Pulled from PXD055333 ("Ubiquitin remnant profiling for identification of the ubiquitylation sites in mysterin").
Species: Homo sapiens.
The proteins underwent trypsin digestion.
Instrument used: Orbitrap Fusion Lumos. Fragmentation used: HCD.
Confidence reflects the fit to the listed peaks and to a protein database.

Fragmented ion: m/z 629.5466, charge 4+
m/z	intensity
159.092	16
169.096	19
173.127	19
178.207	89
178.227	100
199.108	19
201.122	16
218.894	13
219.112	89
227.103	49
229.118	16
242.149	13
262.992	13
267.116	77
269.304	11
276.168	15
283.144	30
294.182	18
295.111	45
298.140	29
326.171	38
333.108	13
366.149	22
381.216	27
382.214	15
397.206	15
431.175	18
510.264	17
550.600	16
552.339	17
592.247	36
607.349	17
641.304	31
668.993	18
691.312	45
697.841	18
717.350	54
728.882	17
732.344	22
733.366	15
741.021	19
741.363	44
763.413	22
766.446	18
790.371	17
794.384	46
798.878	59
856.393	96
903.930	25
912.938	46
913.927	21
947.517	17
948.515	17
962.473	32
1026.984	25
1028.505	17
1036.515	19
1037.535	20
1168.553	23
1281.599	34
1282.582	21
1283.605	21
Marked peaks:
| m/z | ion |
|---|---|
| 294.182 | y(2) |
| 381.216 | y(3) |
| 510.264 | y(4) |
| 794.384 | y(6) |
| 1036.515 | y(7) |
| 1281.599 | y(9) |
| 641.304 | y(9)^2+ |
| 697.841 | y(10)^2+ |
| 741.363 | y(11)^2+ |
| 798.878 | y(12)^2+ |
| 856.393 | y(13)^2+ |
| 912.938 | y(14)^2+ |
| 962.473 | y(15)^2+ |
| 1026.984 | y(16)^2+ |
| 717.350 | y(17)^3+ |
| 741.021 | y(18)^3+ |
| 295.111 | b(2) |
| 366.149 | b(3) |
| 592.247 | b(5) |
| 691.312 | b(6) |
| 790.371 | b(19)^3+ |
| 732.344 | y(11)-H2O^2+ |
| 903.930 | y(14)-H2O^2+ |
| 267.116 | a(2) |
| 169.096 | internal AP |
| 173.127 | internal SI-CO |
| 199.108 | internal PE-CO |
| 201.122 | internal SI |
| 227.103 | internal PE |
| 229.118 | internal EV |
| 298.140 | internal APE |
| 326.171 | internal PEV |
| 397.206 | internal APEV |
| 431.175 | internal LDDS |
First choice: YMAPEVLDDSINMK[+114.0429]HFESFK
Certainty: near certain
Runners-up: nothing close
Mods: a diglycine remnant of ubiquitin on K14
Calculated monoisotopic mass: 2514.1559 Da
Cleavages seen: 16 of 19
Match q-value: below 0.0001
Organism: Homo sapiens